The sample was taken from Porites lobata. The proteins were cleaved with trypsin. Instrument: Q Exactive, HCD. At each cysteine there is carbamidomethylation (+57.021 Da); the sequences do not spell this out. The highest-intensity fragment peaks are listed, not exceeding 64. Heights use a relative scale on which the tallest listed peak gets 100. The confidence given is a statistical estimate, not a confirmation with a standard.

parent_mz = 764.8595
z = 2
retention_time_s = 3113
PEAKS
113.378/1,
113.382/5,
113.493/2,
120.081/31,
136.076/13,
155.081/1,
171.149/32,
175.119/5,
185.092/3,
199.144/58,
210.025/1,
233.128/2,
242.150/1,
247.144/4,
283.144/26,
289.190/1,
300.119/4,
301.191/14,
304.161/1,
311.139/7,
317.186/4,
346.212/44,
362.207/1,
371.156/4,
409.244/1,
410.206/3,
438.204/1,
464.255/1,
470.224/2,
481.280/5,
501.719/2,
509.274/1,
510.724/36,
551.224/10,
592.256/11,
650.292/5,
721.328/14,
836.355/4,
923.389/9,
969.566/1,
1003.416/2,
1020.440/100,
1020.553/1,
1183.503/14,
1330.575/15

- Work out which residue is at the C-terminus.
  Residue: arginine (R).

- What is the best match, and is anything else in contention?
  VVFYPSDAVSCER - very high, 99%

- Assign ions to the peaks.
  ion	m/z
y1+	175.119
y2+	304.161
y4+	551.224
y5+	650.292
y6+	721.328
y7+	836.355
y8+	923.389
y9+	1020.440
y9++	510.724
y10+	1183.503
y10++	592.256
y11+	1330.575
b2+	199.144
b3+	346.212
b4+	509.274
y9-NH3+	1003.416
y9-H2O++	501.719
a2+	171.149
a4+	481.280
int(PS)	185.092
int(VF)	247.144
int(FY-CO)	283.144
int(PSD)	300.119
int(FY)	311.139
int(PSDA)	371.156
int(VFY)	410.206
int(PSDAV)	470.224
imm. F	120.081
imm. Y	136.076

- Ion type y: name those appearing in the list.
  y1, y2, y4, y5, y6, y7, y8, y9, y10 and y11.

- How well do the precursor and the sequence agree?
  Calculation gives m/z 764.8587, hence an error of +1.1 ppm.

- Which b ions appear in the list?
  b2, b3 and b4.

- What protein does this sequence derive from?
  Transketolase (PLOB_00019217, A0ABN8REJ6), residues 452 to 464; the same sequence is also encoded elsewhere (other genes: 1).